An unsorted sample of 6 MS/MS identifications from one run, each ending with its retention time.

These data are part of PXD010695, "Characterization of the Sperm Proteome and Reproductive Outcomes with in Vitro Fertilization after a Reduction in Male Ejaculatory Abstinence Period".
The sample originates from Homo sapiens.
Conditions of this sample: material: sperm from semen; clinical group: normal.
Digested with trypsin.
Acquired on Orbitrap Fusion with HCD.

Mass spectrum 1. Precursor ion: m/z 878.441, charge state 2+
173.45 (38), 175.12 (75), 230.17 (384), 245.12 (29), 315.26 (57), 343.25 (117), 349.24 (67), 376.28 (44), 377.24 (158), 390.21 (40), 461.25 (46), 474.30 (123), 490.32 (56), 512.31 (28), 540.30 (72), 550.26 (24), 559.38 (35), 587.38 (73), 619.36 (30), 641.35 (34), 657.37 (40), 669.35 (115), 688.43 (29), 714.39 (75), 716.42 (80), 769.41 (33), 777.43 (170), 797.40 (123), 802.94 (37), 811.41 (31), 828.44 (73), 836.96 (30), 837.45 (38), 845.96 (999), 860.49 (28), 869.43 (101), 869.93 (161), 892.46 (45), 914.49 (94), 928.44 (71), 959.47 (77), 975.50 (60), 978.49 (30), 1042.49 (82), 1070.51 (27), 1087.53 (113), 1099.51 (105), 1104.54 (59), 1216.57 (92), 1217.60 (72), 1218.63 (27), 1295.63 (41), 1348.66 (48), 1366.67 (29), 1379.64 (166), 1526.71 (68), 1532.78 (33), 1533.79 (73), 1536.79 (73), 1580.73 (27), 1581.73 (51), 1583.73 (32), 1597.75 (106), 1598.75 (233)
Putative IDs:
  [TMT6plex]-FYEQMNGPVAGASR - very high, 99%
What each peak is:
175.12	y1
230.17	whole tag
245.12	y2-NH3
349.24	a1
377.24	b1
390.21	y4
461.25	y5
512.31	a2
540.30	b2
641.35	a3
657.37	y7
669.35	b3
714.39	y8
769.41	a4
797.40	b4
811.41	y9-NH3
828.44	y9
869.43	precursor-H2O^2+
869.93	precursor-NH3^2+
928.44	b5
959.47	y10
1042.49	b6
1070.51	y11-NH3
1087.53	y11
1099.51	b7
1216.57	y12
1295.63	b9
1348.66	b10-H2O
1366.67	b10
1379.64	y13
Probable second peptide in the scan: [TMT6plex]-LMIEM[Oxidation]DGTENK[TMT6plex] [z=2] - y1 376.28, b2 474.30, y2 490.32, b3 587.38, y3 619.36, b4 716.42, y5 777.43, y6 892.46, b6 978.49
RT: 22.6 min

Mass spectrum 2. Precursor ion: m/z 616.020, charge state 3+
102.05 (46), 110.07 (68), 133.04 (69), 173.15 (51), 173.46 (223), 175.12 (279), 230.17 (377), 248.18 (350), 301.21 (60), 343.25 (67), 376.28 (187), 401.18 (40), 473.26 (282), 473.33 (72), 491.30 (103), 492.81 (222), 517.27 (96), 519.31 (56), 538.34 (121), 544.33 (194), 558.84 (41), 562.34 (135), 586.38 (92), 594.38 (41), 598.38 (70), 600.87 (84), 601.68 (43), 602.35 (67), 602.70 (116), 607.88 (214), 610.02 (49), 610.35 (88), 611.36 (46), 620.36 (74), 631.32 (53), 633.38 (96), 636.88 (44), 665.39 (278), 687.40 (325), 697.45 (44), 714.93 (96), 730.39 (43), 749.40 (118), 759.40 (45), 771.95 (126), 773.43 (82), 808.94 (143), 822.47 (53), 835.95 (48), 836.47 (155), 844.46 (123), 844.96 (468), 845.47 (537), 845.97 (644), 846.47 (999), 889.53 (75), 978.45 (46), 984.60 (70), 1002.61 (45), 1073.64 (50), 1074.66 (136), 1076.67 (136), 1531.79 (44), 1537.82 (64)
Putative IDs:
  [TMT6plex]-AGDTGVK[TMT6plex]LEVNER - very high, 99%
What each peak is:
102.05	imm. E
175.12	y1
230.17	whole tag
301.21	b1
401.18	y3-NH3
473.26	b3
517.27	y4
544.33	b7^2+
558.84	y7^2+
600.87	b8^2+
610.02	precursor-H2O^3+
610.35	precursor-NH3^3+
631.32	b5
636.88	y9^2+
665.39	b9^2+
687.40	y10^2+
714.93	b10^2+
730.39	b6
759.40	y6
771.95	b11^2+
773.43	y12^2+
836.47	b12^2+
RT: 17.9 min

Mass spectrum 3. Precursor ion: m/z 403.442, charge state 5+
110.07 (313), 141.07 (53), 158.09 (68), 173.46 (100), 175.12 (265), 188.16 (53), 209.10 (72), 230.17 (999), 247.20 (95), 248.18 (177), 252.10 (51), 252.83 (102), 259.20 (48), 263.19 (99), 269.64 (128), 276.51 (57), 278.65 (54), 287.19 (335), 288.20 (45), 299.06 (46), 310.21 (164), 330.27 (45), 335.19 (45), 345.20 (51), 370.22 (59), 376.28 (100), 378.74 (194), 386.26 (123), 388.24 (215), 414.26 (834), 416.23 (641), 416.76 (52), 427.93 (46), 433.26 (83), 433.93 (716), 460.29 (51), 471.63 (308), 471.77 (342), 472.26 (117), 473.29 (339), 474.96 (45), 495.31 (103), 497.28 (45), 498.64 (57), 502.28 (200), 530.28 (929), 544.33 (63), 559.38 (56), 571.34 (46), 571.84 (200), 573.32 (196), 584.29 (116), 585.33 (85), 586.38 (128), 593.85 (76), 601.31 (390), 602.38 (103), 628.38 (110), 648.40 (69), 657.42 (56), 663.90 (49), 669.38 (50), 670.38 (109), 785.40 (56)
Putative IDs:
  [TMT6plex]-GENALK[TMT6plex]DAHSK[TMT6plex]R - very high, 99%
What each peak is:
110.07	imm. H
158.09	y1-NH3
175.12	y1
209.10	int AH
230.17	whole tag
252.83	y4^3+
259.20	a1
276.51	y5^3+
287.19	b1
310.21	y3^2+
370.22	y4-NH3^2+
378.74	y4^2+
388.24	a2
414.26	y5^2+
416.23	b2
433.93	y7^3+
471.63	y8^3+
471.77	y6^2+
473.29	int K[TMT6plex]D
495.31	y9^3+
502.28	a3
530.28	b3
544.33	int K[TMT6plex]DA
573.32	a4
584.29	b4-NH3
585.33	b7-NH3^2+
586.38	int LK[TMT6plex]D
593.85	b7^2+
601.31	b4
602.38	y3-NH3
657.42	int ALK[TMT6plex]D
RT: 11.5 min

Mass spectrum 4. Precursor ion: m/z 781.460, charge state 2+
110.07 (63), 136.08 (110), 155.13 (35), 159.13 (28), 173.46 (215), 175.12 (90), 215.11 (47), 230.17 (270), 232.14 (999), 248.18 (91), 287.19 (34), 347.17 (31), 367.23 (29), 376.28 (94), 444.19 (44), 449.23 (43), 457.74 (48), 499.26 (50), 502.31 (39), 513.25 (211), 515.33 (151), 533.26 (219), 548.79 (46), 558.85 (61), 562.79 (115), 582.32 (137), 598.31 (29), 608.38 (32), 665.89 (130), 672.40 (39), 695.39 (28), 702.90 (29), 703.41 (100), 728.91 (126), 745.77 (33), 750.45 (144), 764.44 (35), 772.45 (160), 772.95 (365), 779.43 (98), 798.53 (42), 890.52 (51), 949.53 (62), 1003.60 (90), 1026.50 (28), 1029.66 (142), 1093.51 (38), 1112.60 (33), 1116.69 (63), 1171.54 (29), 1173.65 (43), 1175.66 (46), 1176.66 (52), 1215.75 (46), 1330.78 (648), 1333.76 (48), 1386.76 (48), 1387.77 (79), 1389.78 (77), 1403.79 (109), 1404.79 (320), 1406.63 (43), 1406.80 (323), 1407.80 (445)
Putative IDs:
  [TMT6plex]-GMDK[TMT6plex]LIVDGR - very high, 99%
What each peak is:
175.12	y1
215.11	y2-NH3
230.17	whole tag
232.14	y2
287.19	b1
347.17	y3
502.31	b5^2+
515.33	y7^2+
533.26	b3
558.85	b6^2+
608.38	b7^2+
665.89	b8^2+
672.40	y6
772.45	precursor-H2O^2+
772.95	precursor-NH3^2+
890.52	b4
1003.60	b5
1029.66	y7
1116.69	b6
1215.75	b7
1330.78	b8
RT: 21.5 min

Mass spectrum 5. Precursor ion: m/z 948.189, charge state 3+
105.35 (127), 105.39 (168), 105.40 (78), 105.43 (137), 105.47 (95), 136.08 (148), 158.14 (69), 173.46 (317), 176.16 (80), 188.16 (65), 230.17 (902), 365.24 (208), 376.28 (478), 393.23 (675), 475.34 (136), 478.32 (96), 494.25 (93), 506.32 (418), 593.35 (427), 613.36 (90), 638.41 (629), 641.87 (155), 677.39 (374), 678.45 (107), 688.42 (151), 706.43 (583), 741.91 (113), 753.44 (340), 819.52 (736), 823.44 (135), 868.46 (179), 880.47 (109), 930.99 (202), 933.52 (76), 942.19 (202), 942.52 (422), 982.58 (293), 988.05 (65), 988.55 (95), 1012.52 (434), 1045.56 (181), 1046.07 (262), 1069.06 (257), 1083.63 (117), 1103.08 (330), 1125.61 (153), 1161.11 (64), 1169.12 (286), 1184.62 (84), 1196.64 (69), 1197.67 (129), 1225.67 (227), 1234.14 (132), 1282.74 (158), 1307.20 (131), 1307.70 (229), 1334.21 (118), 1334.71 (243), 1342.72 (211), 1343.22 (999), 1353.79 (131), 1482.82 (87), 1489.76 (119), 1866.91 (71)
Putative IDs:
  [TMT6plex]-YISLIYTNYEAGK[TMT6plex]DDYVK[TMT6plex] - very high, 99%
What each peak is:
136.08	imm. Y
230.17	whole tag
365.24	a1
376.28	y1
393.23	b1
475.34	y2
478.32	a2
506.32	b2
593.35	b3
613.36	y6^2+
638.41	y3
641.87	y7^2+
677.39	y8^2+
688.42	b4-H2O
706.43	b4
741.91	y9^2+
753.44	y4
819.52	b5
823.44	y10^2+
868.46	y5
880.47	y11^2+
930.99	y12^2+
942.19	precursor-H2O^3+
942.52	precursor-NH3^3+
982.58	b6
988.05	b13^2+
988.55	b13^2+ M+1
1012.52	y13^2+
1045.56	b14^2+
1046.07	b14^2+ M+1
1069.06	y14^2+
1083.63	b7
1103.08	b15^2+
1125.61	y15^2+
1169.12	y16^2+
1184.62	b16^2+
1197.67	b8
1225.67	y17^2+
1234.14	b17^2+
1282.74	y7
1342.72	b9-H2O
1353.79	y8
1482.82	y9
RT: 31.2 min

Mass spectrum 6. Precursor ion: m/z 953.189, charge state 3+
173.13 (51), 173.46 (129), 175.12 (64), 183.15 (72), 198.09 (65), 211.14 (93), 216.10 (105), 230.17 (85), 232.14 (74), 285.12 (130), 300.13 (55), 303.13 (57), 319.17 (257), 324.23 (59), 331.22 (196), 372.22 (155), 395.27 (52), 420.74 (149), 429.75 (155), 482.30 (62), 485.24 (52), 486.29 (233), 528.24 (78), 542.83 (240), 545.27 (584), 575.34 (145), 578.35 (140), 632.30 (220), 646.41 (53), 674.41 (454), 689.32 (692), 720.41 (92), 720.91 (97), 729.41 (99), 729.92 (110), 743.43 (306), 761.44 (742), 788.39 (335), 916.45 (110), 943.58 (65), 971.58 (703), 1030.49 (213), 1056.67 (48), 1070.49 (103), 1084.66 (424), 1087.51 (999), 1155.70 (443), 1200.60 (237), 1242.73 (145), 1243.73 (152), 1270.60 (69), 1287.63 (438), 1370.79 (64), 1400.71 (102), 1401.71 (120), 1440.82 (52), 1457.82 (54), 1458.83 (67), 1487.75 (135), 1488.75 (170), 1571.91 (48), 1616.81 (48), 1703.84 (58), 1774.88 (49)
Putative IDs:
  [TMT6plex]-TPFVSPLLASQSLSIGNQVGSPESGR - high, 90%
What each peak is:
175.12	y1
183.15	int PL-CO
211.14	int PL
216.10	y4-NH3^2+
230.17	whole tag
232.14	y2
285.12	int SQS-H2O
300.13	int GNQ
303.13	int SQS
319.17	y3
324.23	int PLL
331.22	b1
395.27	int PLLA
482.30	int PLLAS
528.24	y5-NH3
545.27	y5
575.34	b3
632.30	y6
646.41	a4
674.41	b4
689.32	y7
743.43	b5-H2O
761.44	b5
788.39	y8
916.45	y9
943.58	a7
971.58	b7
1030.49	y10
1056.67	a8
1070.49	y11-NH3
1084.66	b8
1087.51	y11
1155.70	b9
1200.60	y12
1242.73	b10
1243.73	b10 M+1
1270.60	y13-NH3
1287.63	y13
1370.79	b11
1400.71	y14
1401.71	y14 M+1
1457.82	b12
1458.83	b12 M+1
1487.75	y15
1488.75	y15 M+1
RT: 32.7 min